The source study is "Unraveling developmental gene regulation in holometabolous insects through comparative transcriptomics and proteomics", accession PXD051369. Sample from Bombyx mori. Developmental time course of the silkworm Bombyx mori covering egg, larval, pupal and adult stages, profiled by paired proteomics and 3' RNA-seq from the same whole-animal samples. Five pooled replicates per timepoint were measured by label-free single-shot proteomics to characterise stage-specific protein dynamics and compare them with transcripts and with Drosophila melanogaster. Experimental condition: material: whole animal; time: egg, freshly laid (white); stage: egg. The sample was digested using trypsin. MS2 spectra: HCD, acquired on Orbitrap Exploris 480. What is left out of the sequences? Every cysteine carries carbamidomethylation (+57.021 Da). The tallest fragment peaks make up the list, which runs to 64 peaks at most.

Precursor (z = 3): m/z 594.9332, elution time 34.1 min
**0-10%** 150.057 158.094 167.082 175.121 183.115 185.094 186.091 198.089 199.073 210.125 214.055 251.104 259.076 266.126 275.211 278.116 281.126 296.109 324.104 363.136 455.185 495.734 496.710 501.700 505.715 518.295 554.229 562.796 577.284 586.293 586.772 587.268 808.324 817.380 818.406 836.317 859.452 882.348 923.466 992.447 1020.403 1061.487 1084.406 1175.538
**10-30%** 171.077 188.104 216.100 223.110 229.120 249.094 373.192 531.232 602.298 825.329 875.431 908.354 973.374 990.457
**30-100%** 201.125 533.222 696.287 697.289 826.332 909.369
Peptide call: DLESYNAN[Deamidated]GGGGEGGEKK, probability 0.90
Elemental formula: C72H111N21O32; Mass error: +4.1 ppm; Backbone bonds with an ion: 8 of 17; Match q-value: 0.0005; Species: Bombyx mori; Observed mass: 1781.778 Da; Residues whose order the peaks leave open: D1-L2, E3-Y5, G10-E13, G14-E16
Peak labels: 201.125 is a2, 229.120 is b2, 275.211 is y2, 495.734 is y11++, 518.295 is y5, 818.406 is y9, 875.431 is y10, 908.354 is b8, 990.457 is y11, 1061.487 is y12, 1175.538 is y13